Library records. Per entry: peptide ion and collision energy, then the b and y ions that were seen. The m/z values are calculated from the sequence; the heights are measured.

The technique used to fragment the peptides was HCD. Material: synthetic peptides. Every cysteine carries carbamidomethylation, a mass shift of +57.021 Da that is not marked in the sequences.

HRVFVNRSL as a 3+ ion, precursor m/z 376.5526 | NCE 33
110.071 536 <imm. H>
132.102 74 <y1>
147.587 338 <b2^2+>
197.121 139 <b3^2+>
219.134 30 <y2>
270.656 311 <b4^2+>
294.167 436 <b2>
294.677 7 <y5^2+>
320.190 78 <b5^2+>
375.235 147 <y3>
377.211 188 <b6^2+>
393.236 213 <b3>
455.262 24 <b7^2+>
489.278 1000 <y4>
495.796 321 <y8^2+>
498.778 10 <b8^2+>
540.304 389 <b4>
588.346 444 <y5>
639.373 65 <b5>
735.415 142 <y6>
753.415 25 <b6>
834.483 71 <y7>

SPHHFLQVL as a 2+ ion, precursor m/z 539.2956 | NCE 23
132.102 81 <y1>
185.092 15 <b2>
231.170 253 <y2>
303.643 4 <b5^2+>
322.151 8 <b3>
359.229 43 <y3>
360.185 22 <b6^2+>
424.214 952 <b7^2+>
447.253 77 <y7^2+>
459.210 32 <b4>
472.313 9 <y4>
473.748 1000 <b8^2+>
495.780 20 <y8^2+>
606.278 35 <b5>
619.381 7 <y5>
719.362 149 <b6>
756.440 9 <y6>
847.421 421 <b7>
893.499 19 <y7>
946.489 83 <b8>

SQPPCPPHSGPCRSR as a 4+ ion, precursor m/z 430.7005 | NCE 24
175.119 3 <y1>
216.098 140 <b2>
366.682 3 <y6^2+>
384.189 14 <y10^3+>
410.198 20 <y7^2+>
410.203 20 <b4>
437.533 13 <y11^3+>
469.884 153 <y12^3+>
478.728 4 <y8^2+>
502.235 1000 <y13^3+>
527.254 15 <y9^2+>
575.780 142 <y10^2+>
655.796 36 <y11^2+>
704.322 79 <y12^2+>

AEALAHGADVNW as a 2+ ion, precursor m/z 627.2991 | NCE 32
201.087 504 <b2>
205.097 620 <y1>
272.124 392 <b3>
297.156 7 <b6^2+>
319.140 278 <y2>
385.208 90 <b4>
418.208 8 <y3>
418.698 33 <b9^2+>
456.245 83 <b5>
468.233 7 <b10^2+>
593.304 413 <b6>
650.326 197 <b7>
721.363 216 <b8>
798.353 35 <y7>
836.390 1000 <b9>
869.390 40 <y8>
935.458 472 <b10>
982.474 17 <y9>
1049.501 547 <b11>
1053.511 62 <y10>

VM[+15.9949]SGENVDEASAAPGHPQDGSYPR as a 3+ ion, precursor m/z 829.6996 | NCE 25
175.119 19 <y1>
247.111 559 <b2>
272.172 26 <y2>
334.143 134 <b3>
391.165 36 <b4>
435.235 19 <y3>
460.217 61 <y8^2+>
520.207 99 <b5>
528.747 34 <y9^2+>
557.257 19 <y10^2+>
579.289 144 <y5>
605.784 534 <y11^2+>
634.250 98 <b6>
641.302 156 <y12^2+>
676.821 119 <y13^2+>
694.315 19 <y6>
720.337 216 <y14^2+>
733.319 117 <b7>
755.855 219 <y15^2+>
784.836 33 <b16^2+>
820.377 178 <y16^2+>
822.374 33 <y7>
848.345 44 <b8>
877.890 688 <y17^2+>
919.427 338 <y8>
927.424 184 <y18^2+>
984.446 276 <y19^2+>
1048.967 80 <y20^2+>
1056.486 21 <y9>
1077.478 204 <y21^2+>
1113.507 36 <y10>
1120.994 1000 <y22^2+>
1210.560 265 <y11>
1277.531 36 <b13>
1281.597 46 <y12>
1352.634 26 <y13>
1439.666 26 <y14>

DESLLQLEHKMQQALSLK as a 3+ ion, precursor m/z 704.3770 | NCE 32
147.113 180 <y1>
245.077 806 <b2>
260.197 106 <y2>
332.109 518 <b3>
347.229 251 <y3>
445.193 135 <b4>
460.313 100 <y4>
523.805 91 <y9^2+>
531.350 82 <y5>
558.277 65 <b5>
592.334 325 <y10^2+>
656.856 142 <y11^2+>
659.409 77 <y6>
662.832 12 <b11^2+>
686.336 42 <b6>
713.398 397 <y12^2+>
726.861 12 <b12^2+>
777.427 428 <y13^2+>
787.467 101 <y7>
799.420 16 <b7>
826.409 12 <b14^2+>
833.969 1000 <y14^2+>
890.511 325 <y15^2+>
918.508 228 <y8>
926.467 53 <b16^2+>
934.027 845 <y16^2+>
998.548 13 <y17^2+>
1046.603 140 <y9>
1183.662 130 <y10>
1193.616 13 <b10>
1312.704 64 <y11>
1425.788 41 <y12>

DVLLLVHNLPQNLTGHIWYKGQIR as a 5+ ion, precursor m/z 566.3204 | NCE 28
175.119 37 <y1>
215.103 678 <b2>
328.187 185 <b3>
441.271 72 <b4>
453.582 69 <y11^3+>
473.283 106 <y4>
491.277 68 <y12^3+>
529.291 55 <y13^3+>
532.306 68 <y8^2+>
600.835 60 <y9^2+>
604.329 554 <y15^3+>
629.346 261 <y10^2+>
679.870 1000 <y11^2+>
725.724 226 <y18^3+>
736.412 391 <y12^2+>
758.747 93 <y19^3+>
764.441 94 <y6>
793.434 570 <y13^2+>
796.441 478 <y20^3+>
834.136 124 <y21^3+>
857.463 80 <y14^2+>
905.989 282 <y15^2+>
950.521 161 <y7>
1017.609 60 <b9>
1019.553 80 <y17^2+>